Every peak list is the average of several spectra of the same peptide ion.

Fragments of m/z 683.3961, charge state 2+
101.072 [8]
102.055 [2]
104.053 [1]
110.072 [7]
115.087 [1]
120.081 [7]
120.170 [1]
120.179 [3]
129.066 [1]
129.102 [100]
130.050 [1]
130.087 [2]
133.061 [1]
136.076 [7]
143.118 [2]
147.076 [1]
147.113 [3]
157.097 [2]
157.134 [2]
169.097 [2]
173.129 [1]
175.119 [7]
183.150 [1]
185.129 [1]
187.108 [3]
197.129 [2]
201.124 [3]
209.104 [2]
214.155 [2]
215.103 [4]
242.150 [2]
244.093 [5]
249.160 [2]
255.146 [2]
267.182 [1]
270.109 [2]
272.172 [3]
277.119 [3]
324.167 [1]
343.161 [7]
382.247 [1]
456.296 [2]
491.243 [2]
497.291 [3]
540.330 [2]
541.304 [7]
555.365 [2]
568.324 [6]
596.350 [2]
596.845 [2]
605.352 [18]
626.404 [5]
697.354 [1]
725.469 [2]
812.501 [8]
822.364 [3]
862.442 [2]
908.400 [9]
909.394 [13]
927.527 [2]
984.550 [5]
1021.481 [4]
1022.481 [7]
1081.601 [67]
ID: GVKPGDSVAVALPR - very high
PTMs: none
Molecular formula: C60H104N18O18
Calculated monoisotopic mass: 1364.7776 Da
Share of listed intensity explained: 64%
Bond coverage: 11 of 13
Protein match: Enterobactin synthase component F (entF, P11454)
Protein's organism: Escherichia coli
Residues whose order the peaks leave open: G1-V2, A11-L12
Marked peaks:
101.072 [8] "unknown"
102.055 [2] "unknown"
104.053 [1] "unknown"
110.072 [7] "unknown"
115.087 [1] "unknown"
120.081 [7] "unknown"
120.170 [1] "unknown"
120.179 [3] "unknown"
129.066 [1] "unknown"
129.102 [100] "a2"
130.050 [1] "unknown"
130.087 [2] "unknown"
133.061 [1] "unknown"
136.076 [7] "unknown"
143.118 [2] "unknown"
147.076 [1] "unknown"
147.113 [3] "unknown"
157.097 [2] "b2"
157.134 [2] "int AL-CO"
169.097 [2] "int SV-H2O"
173.129 [1] "unknown"
175.119 [7] "y1"
183.150 [1] "unknown"
185.129 [1] "int AL"
187.108 [3] "int SV"
197.129 [2] "unknown"
201.124 [3] "unknown"
209.104 [2] "unknown"
214.155 [2] "unknown"
215.103 [4] "unknown"
242.150 [2] "int AVA"
244.093 [5] "unknown"
249.160 [2] "unknown"
255.146 [2] "y2-NH3"
267.182 [1] "b3-H2O"
270.109 [2] "int PGD"
272.172 [3] "y2"
277.119 [3] "unknown"
324.167 [1] "unknown"
343.161 [7] "unknown"
382.247 [1] "b4"
456.296 [2] "y4"
491.243 [2] "unknown"
497.291 [3] "unknown"
540.330 [2] "unknown"
541.304 [7] "y11(2+)"
555.365 [2] "y5"
568.324 [6] "unknown"
596.350 [2] "unknown"
596.845 [2] "y12-NH3(2+)"
605.352 [18] "y12(2+)"
626.404 [5] "y6"
697.354 [1] "unknown"
725.469 [2] "y7"
812.501 [8] "y8"
822.364 [3] "unknown"
862.442 [2] "unknown"
908.400 [9] "unknown"
909.394 [13] "unknown"
927.527 [2] "y9"
984.550 [5] "y10"
1021.481 [4] "unknown"
1022.481 [7] "unknown"
1081.601 [67] "y11"

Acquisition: organism=Escherichia coli. Ions fragmented via HCD.